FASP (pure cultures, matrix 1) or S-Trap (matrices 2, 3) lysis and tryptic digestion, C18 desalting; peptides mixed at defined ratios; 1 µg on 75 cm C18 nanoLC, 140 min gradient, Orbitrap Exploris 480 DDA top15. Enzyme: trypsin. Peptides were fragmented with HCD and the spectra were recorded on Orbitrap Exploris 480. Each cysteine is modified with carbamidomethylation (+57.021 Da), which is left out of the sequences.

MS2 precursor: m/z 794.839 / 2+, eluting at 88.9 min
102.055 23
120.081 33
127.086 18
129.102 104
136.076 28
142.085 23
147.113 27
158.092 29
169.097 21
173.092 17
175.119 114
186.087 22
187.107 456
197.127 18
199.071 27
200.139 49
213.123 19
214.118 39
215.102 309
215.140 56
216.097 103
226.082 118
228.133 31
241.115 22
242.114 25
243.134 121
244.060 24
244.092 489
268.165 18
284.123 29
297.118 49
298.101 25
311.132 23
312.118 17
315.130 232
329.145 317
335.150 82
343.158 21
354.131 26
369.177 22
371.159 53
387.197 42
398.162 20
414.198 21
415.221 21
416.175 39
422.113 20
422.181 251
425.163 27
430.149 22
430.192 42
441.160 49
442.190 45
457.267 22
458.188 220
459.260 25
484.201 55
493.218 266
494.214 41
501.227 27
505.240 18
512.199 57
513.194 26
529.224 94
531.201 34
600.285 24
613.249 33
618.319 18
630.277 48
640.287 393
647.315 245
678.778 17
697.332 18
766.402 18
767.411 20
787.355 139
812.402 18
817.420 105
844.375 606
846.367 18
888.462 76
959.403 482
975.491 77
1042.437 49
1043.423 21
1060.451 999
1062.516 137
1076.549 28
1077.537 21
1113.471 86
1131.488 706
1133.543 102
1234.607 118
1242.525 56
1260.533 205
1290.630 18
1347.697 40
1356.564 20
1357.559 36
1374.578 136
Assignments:
175.119  y_1 +R
335.150  y_2 +C
422.181  y_3 +S
493.218  y_4 +A
640.287  y_5 +F
787.355  y_6 +F
844.375  y_7 +G
959.403  y_8 +D
1060.451  y_9 +T
1131.488  y_10 +A
1260.533  y_11 +E
1374.578  y_12 +N
215.102  b_2 +DV
329.145  b_3 +N
458.188  b_4 +E
529.224  b_5 +A
630.277  b_6 +T
158.092  y_1-NH3
1042.437  y_9-H2O
1043.423  y_9-NH3
1113.471  y_10-H2O
1242.525  y_11-H2O
1356.564  y_12-H2O
678.778  y_12-H2O^2+
311.132  b_3-H2O
312.118  b_3-NH3
441.160  b_4-NH3
512.199  b_5-NH3
613.249  b_6-NH3
187.107  a_2
430.192  a_4
501.227  a_5
173.092  internal AT
214.118  internal VN
216.097  internal NE-CO
226.082  internal NE-H2O
244.092  internal NE
297.118  internal NEA-H2O
315.130  internal NEA
343.158  internal VNE
414.198  internal VNEA
416.175  internal NEAT
102.055  Imm-E
120.081  Imm-F
Plausible peptides:
1. DVNEATDGFFASCR [0.99]
Chemical formula: C66H97N19O25S
Share of listed intensity explained: 76%
Cleavages seen: 12 of 13
Another precursor seems to contribute: IEITASSAGIPYPDR [z=2] - b_2 243.134, y_3 387.197, b_4 457.267, y_5 647.315, y_7 817.420, y_8 888.462, y_9 975.491, y_10 1062.516, y_12 1234.607, y_13 1347.697